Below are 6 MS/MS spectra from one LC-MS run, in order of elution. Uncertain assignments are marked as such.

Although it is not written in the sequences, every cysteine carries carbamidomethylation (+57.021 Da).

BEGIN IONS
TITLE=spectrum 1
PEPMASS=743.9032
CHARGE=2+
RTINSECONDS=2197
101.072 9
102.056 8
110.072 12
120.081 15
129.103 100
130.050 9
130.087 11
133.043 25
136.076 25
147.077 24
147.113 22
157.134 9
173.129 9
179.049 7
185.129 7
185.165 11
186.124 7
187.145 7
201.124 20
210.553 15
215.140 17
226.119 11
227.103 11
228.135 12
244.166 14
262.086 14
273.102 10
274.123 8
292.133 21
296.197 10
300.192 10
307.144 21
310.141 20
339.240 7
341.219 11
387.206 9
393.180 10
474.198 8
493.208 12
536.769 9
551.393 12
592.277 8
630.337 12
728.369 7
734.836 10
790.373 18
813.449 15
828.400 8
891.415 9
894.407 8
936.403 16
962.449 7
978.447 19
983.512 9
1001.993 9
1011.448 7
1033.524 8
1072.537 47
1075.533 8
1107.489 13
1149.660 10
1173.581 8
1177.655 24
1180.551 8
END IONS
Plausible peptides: {"VTITPSREPPVYQ": "moderate"}
Ion assignments: 101.07 imm Q; 102.06 imm E; 130.05 y1-NH3; 136.08 imm Y; 147.08 y1; 173.13 a2; 201.12 b2; 296.20 b3-H2O; 310.14 y2; 536.77 y9^2; 1072.54 y9; 1149.66 a11; 1173.58 y10; 1177.66 b11

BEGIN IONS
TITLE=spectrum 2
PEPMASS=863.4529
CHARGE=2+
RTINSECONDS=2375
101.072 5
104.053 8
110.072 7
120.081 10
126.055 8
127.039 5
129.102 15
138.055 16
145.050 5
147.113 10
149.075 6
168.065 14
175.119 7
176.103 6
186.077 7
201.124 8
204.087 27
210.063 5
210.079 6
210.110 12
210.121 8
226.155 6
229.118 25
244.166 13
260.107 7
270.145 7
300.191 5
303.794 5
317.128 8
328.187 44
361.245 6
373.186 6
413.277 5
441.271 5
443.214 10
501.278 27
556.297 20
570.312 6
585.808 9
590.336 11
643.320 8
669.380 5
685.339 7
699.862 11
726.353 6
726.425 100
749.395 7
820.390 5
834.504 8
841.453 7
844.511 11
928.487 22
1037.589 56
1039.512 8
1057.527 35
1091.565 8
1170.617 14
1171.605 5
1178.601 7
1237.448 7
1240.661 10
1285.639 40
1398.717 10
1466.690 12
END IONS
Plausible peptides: {"IDVIDIESDPKPQTR": "very strong"}
Ion assignments: 101.07 imm Q; 175.12 y1; 201.12 a2; 226.16 int PK; 229.12 b2; 300.19 a3; 328.19 b3; 413.28 a4; 441.27 b4; 443.21 int DVID; 501.28 y4; 556.30 b5; 585.81 y10^2; 643.32 y11^2; 669.38 b6; 699.86 y12^2; 726.43 y6; 749.40 y13^2; 841.45 y7; 928.49 y8; 1039.51 y9-H2O; 1057.53 y9; 1170.62 y10; 1285.64 y11; 1398.72 y12

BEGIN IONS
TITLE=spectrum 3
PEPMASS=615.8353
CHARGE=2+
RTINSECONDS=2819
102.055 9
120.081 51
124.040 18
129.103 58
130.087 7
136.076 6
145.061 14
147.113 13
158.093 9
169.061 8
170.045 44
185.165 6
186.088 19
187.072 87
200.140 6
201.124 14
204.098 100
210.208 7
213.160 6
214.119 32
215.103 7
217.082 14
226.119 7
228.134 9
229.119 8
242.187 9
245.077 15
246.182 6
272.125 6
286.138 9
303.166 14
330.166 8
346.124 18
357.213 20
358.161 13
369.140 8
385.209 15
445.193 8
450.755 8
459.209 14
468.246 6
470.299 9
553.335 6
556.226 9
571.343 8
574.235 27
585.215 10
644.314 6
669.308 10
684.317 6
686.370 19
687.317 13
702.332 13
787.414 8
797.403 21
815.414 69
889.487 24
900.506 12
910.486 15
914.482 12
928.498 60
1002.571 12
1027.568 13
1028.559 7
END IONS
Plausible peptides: {"IKDLTDEIVNA": "very strong"}
Ion assignments: 102.06 imm E; 185.17 int IV-CO; 186.09 y2-H2O; 187.07 y2-NH3; 201.12 int DL-CO; 204.10 y2; 213.16 int IV; 214.12 int VN; 217.08 int TD; 229.12 int DL; 242.19 b2; 245.08 int DE; 286.14 y3-NH3; 303.17 y3; 330.17 int DLT; 346.12 int TDE; 357.21 b3; 358.16 int DEI; 445.19 int DLTD; 459.21 int LTDE; 470.30 b4; 553.34 b5-H2O; 571.34 b5; 686.37 b6; 787.41 a7; 797.40 b7-H2O; 815.41 b7; 900.51 a8; 910.49 b8-H2O; 928.50 b8; 1027.57 b9

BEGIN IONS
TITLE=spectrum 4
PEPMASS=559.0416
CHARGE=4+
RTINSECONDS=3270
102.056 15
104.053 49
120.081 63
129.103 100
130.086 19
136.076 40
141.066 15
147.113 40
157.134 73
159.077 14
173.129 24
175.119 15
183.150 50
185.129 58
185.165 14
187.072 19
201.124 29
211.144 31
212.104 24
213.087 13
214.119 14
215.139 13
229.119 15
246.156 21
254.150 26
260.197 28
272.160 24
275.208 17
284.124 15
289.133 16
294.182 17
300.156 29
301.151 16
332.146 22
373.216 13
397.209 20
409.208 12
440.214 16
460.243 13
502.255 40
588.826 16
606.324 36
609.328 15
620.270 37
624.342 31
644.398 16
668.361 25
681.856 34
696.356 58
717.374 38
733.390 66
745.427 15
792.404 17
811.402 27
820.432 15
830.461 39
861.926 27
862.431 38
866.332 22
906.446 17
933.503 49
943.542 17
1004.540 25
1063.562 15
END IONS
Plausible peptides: {"LADPLTGMADALDKNCSALKK isolated at M+1": "very strong"}
Ion assignments: 104.05 imm M; 129.10 y1-H2O; 130.09 y1-NH3; 147.11 y1; 157.13 a2; 185.13 b2; 272.16 a3; 275.21 y2; 284.12 int ADP; 300.16 b3; 397.21 b4; 588.83 y10^2; 624.34 y11^2; 668.36 b7; 681.86 y12^2; 717.37 y13^2; 811.40 y15^2; 820.43 y7; 861.93 y16^2; 862.43 y16^2 iso1; 1063.56 y9

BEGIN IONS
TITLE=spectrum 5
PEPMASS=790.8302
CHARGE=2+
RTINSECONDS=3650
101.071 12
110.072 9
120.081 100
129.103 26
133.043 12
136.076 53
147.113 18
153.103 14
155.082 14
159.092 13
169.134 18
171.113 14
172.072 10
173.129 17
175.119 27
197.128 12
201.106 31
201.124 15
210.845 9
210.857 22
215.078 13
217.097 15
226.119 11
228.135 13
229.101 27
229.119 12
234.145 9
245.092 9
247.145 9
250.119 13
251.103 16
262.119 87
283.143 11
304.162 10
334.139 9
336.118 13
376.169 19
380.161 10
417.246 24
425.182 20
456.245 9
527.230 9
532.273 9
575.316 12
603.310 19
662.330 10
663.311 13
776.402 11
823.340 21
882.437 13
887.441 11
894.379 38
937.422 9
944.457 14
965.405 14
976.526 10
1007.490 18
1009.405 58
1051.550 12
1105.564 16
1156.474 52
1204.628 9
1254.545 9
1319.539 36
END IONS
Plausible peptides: {"FNYFDACMDIER": "very strong"}
Ion assignments: 120.08 imm F; 133.04 imm C(cam); 136.08 imm Y; 175.12 y1; 201.12 int DI-CO; 229.12 int DI; 245.09 b2-NH3; 262.12 b2; 304.16 y2; 334.14 int FDA; 417.25 y3; 425.18 b3; 532.27 y4; 663.31 y5; 823.34 y6; 894.38 y7; 1009.41 y8; 1156.47 y9; 1319.54 y10

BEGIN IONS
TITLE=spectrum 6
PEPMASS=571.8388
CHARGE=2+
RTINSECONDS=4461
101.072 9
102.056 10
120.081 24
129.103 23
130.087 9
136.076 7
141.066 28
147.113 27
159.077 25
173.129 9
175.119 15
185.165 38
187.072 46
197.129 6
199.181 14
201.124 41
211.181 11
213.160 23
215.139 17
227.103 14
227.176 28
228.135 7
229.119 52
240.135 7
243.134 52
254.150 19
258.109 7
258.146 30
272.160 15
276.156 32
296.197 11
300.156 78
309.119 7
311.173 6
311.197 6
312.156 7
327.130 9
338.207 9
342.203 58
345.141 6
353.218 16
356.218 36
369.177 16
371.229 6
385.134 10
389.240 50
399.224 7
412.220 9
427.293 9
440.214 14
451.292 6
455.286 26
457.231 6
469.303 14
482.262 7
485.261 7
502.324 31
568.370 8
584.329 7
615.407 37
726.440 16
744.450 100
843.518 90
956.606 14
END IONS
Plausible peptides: {"ADIVELLLEK": "very strong"}
Ion assignments: 102.06 imm E; 129.10 y1-H2O; 130.09 y1-NH3; 147.11 y1; 159.08 a2; 185.17 int IV-CO; 187.07 b2; 199.18 int LL-CO; 201.12 int DI-CO; 213.16 int IV; 215.14 int EL-CO; 227.18 int LL; 229.12 int DI; 243.13 int EL; 258.15 y2-H2O; 272.16 a3; 276.16 y2; 300.16 b3; 338.21 int ELL-H2O; 342.20 int IVE; 356.22 int ELL; 371.23 y3-H2O; 389.24 y3; 399.22 b4; 455.29 int IVEL; 457.23 int DIVE; 469.30 int ELLL; 502.32 y4; 615.41 y5; 726.44 y6-H2O; 744.45 y6; 843.52 y7; 956.61 y8

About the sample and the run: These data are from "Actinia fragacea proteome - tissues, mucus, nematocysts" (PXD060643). This sample is of Actinia fragacea origin. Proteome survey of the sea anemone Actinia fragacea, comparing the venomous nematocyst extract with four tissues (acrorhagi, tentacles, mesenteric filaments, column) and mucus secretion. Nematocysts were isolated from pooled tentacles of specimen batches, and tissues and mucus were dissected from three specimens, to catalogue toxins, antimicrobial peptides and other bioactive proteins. Sample details: extract: SDT buffer protein extract, trypsin digest. The digest was prepared with trypsin. Mass spectrometer: Q Exactive HF. Fragmentation method: HCD.